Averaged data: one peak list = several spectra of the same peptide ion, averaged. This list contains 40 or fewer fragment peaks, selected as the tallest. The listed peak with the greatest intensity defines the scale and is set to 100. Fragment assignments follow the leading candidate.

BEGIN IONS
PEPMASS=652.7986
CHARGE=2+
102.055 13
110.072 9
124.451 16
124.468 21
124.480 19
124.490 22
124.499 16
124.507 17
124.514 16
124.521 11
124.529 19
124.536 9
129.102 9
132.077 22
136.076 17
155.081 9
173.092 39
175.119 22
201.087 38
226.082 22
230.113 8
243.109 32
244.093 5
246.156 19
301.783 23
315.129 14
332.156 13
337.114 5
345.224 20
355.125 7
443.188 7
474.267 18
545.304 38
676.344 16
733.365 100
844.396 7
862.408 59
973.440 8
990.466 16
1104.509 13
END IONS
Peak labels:
175.119  y1
246.156  y2
345.224  y3
474.267  y4
545.304  y5
676.344  y6
733.365  y7
862.408  y8
990.466  y9
1104.509  y10
201.087  b2
315.129  b3
443.188  b4
844.396  y8-18
973.440  y9-17
173.092  a2
226.082  int EN-18
243.109  int NQ
244.093  int EN
102.055  imm(E)
Suggested sequence: AENQEGMAEVAR (99%)
Modifications: none; Elemental formula: C51H85N17O21S; Theoretical neutral mass: 1303.5827 Da; From protein: Antitoxin CcdA (ccdA, P62552); Taxon: Escherichia coli

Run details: Sample source (organism): Escherichia coli. The experiment used HCD for fragmentation.